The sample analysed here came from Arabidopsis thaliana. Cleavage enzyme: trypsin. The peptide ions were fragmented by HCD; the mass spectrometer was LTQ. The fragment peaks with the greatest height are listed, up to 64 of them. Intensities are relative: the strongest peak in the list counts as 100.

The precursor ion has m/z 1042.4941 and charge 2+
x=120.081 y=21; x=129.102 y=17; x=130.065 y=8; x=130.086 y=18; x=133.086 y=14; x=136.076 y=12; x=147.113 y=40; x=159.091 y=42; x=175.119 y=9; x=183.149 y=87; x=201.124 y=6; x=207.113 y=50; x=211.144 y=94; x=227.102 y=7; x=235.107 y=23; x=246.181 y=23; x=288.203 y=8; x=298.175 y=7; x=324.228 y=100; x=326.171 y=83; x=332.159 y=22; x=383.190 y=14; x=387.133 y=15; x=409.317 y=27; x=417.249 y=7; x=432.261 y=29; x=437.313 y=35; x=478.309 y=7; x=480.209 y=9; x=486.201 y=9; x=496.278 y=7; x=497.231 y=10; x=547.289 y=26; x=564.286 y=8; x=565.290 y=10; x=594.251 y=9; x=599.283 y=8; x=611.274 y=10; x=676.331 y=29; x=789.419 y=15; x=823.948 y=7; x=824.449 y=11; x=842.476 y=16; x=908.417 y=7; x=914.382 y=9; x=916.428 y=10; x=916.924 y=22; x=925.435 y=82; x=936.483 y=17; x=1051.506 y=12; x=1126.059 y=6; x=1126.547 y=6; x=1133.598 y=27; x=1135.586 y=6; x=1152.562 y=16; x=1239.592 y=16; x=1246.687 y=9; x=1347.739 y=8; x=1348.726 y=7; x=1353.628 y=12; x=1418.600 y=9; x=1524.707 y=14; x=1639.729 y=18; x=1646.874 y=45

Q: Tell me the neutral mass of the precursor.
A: The expression (m/z − 1.00728) × 2 evaluates to 2082.974 Da.

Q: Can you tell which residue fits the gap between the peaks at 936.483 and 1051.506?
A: The peaks are 115.023 apart, matching aspartate (D) with residue mass 115.027.

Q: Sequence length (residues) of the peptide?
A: Peptide length = 18 residues.

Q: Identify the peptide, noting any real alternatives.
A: SFPLDGNNSTDFIEDWVK
Conf.: 0.90

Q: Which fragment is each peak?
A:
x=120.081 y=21 Imm-F; x=129.102 y=17 y1-18; x=130.065 y=8 ?; x=130.086 y=18 y1-17; x=133.086 y=14 ?; x=136.076 y=12 ?; x=147.113 y=40 y1; x=159.091 y=42 Imm-W; x=175.119 y=9 ?; x=183.149 y=87 int PL-28; x=201.124 y=6 ?; x=207.113 y=50 a2; x=211.144 y=94 int PL; x=227.102 y=7 ?; x=235.107 y=23 b2; x=246.181 y=23 y2; x=288.203 y=8 ?; x=298.175 y=7 ?; x=324.228 y=100 ?; x=326.171 y=83 int PLD; x=332.159 y=22 b3; x=383.190 y=14 int PLDG; x=387.133 y=15 ?; x=409.317 y=27 ?; x=417.249 y=7 ?; x=432.261 y=29 y3; x=437.313 y=35 ?; x=478.309 y=7 ?; x=480.209 y=9 ?; x=486.201 y=9 ?; x=496.278 y=7 ?; x=497.231 y=10 ?; x=547.289 y=26 y4; x=564.286 y=8 ?; x=565.290 y=10 ?; x=594.251 y=9 ?; x=599.283 y=8 b6-18; x=611.274 y=10 int PLDGNN; x=676.331 y=29 y5; x=789.419 y=15 y6; x=823.948 y=7 ?; x=824.449 y=11 ?; x=842.476 y=16 ?; x=908.417 y=7 ?; x=914.382 y=9 ?; x=916.428 y=10 y16-18(2+); x=916.924 y=22 y16-17(2+); x=925.435 y=82 y16(2+); x=936.483 y=17 y7; x=1051.506 y=12 y8; x=1126.059 y=6 ?; x=1126.547 y=6 ?; x=1133.598 y=27 ?; x=1135.586 y=6 ?; x=1152.562 y=16 y9; x=1239.592 y=16 y10; x=1246.687 y=9 ?; x=1347.739 y=8 ?; x=1348.726 y=7 ?; x=1353.628 y=12 y11; x=1418.600 y=9 ?; x=1524.707 y=14 y13; x=1639.729 y=18 y14; x=1646.874 y=45 ?

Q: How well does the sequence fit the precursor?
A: By calculation the m/z is 1042.4840, which means an error of +9.7 ppm.

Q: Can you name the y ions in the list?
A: y1, y2, y3, y4, y5, y6, y7, y8, y9, y10, y11, y13, y14 and y16.

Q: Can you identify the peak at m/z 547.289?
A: m/z 547.289 represents y4, namely the last 4 residues (DWVK), charge 1+.

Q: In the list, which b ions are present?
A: b2 and b3.